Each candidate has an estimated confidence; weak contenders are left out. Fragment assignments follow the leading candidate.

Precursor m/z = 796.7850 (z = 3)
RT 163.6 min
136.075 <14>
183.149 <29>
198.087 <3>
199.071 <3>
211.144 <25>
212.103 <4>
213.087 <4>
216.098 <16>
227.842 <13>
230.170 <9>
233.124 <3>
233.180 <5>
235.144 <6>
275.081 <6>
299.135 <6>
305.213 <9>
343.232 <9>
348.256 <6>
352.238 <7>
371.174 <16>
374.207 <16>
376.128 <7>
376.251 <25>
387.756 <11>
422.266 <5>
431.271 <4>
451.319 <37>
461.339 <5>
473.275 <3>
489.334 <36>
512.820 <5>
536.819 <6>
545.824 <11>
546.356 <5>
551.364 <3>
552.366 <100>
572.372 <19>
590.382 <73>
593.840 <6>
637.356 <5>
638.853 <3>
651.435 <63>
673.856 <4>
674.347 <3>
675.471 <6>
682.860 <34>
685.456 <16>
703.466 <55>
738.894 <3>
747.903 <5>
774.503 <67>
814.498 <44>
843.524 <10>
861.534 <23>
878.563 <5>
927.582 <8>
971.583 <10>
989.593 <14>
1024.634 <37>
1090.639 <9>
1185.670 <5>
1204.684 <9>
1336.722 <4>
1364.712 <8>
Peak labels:
y1 +K[TMTpro] 451.319
y2 +T 552.366
y3 +V 651.435
y4 +Y 814.498
y5 +L 927.582
y6 +P 1024.634
y6 2+ 512.820
b1 +[TMTpro]-A 376.251
b2 +I 489.334
b3 +T 590.382
b4 +I 703.466
b5 +A 774.503
b6 +S 861.534
b7 +Q 989.593
b8 +T 1090.639
b9 +N 1204.684
b10 +C[Carbamidomethyl] 1364.712
b3-H2O 572.372
b4-H2O 685.456
b6-H2O 843.524
b7-H2O 971.583
a1 348.256
a2 461.339
a4 675.471
a10 1336.722
int PL-CO 183.149
int SQ-H2O 198.087
int PL 211.144
int SQ 216.098
int NC[Carbamidomethyl] 275.081
int C[Carbamidomethyl]PL 371.174
int PLY 374.207
int TNC[Carbamidomethyl] 376.128
int PLYV 473.275
immonium Y 136.075
intact tag 305.213
Proposed peptide: [TMTpro]-AITIASQTNC[Carbamidomethyl]PLYVTK[TMTpro] - confident
Molecular formula: C94[13C]14H180N22[15N]4O31S | Backbone bonds with an ion: 15 of 15 | From protein: Dihydropyrimidinase-related protein 3 (DPYSL3, Q14195) | Organism: Homo sapiens | Stretches of unproven order: none

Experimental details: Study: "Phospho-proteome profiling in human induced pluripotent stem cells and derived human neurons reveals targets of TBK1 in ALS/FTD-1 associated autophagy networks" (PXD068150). The specimen is from Homo sapiens. Digested with trypsin. Fragmentation was carried out by HCD.